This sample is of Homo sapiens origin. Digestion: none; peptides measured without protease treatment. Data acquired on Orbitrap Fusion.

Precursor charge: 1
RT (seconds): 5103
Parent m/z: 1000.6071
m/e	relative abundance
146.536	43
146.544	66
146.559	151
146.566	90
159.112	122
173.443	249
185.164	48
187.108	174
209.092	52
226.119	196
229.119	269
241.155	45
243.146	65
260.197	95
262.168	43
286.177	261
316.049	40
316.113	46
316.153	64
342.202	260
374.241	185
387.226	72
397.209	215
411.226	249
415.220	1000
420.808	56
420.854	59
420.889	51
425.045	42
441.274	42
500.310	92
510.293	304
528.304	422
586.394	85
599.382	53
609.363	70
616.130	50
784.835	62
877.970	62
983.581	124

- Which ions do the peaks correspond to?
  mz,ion
260.197,y2 +KL
374.241,y3 +N
586.394,y5 +LV
187.108,b2 +SV
286.177,b3 +V
415.220,b4 +E
528.304,b5 +L
397.209,b4-H2O
510.293,b5-H2O
609.363,b6-H2O
159.112,a2
387.226,a4
500.310,a5
983.581,precursor-NH3
229.119,VE internal
243.146,NK internal
342.202,VEL internal
441.274,VVEL internal

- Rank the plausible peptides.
  - SVVELVNKL - 0.99

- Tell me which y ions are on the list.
  y2, y3 and y5.

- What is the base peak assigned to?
  The signal at m/z 415.220 is annotated b4: the first 4 residues (SVVE), charge 1+.